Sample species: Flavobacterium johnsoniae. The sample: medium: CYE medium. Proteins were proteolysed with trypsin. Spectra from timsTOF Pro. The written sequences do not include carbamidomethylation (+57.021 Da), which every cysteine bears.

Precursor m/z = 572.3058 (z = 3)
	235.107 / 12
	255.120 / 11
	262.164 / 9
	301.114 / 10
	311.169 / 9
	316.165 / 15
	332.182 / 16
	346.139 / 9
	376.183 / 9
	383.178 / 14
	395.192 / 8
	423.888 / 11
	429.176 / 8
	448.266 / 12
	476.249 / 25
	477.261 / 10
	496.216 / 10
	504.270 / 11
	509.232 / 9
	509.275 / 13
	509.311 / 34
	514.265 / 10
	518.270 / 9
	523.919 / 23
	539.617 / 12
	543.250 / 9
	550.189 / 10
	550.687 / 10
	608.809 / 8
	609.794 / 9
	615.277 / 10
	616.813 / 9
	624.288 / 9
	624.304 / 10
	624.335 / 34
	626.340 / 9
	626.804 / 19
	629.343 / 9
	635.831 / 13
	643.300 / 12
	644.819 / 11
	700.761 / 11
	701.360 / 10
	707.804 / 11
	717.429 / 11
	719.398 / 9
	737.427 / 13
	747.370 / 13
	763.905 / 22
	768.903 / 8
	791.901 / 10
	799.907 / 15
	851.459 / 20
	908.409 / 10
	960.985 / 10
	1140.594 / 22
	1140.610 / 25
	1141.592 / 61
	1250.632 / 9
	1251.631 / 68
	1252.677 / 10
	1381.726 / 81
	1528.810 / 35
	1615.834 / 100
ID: VSFLQSTTNLDFSKK
ID confidence: firm
PTMs: none; Formula: C77H123N19O25; Theoretical neutral mass: 1713.8938 Da; Error: +1.1 ppm; Explained intensity: 46%; Order taken from the database: L4-Q5, S6-T8, F12-K15
Explained peaks:
509.311,y4
624.335,y5
737.427,y6
851.459,y7
1140.594,y10
1381.726,y12
1528.810,y13
1615.834,y14
719.398,y6-H2O
518.270,y9-H2O²⁺
1250.632,y11-H2O
1251.631,y11-NH3
799.907,y14-NH3²⁺
316.165,b3-H2O
235.107,int. SF
476.249,int. SFLQ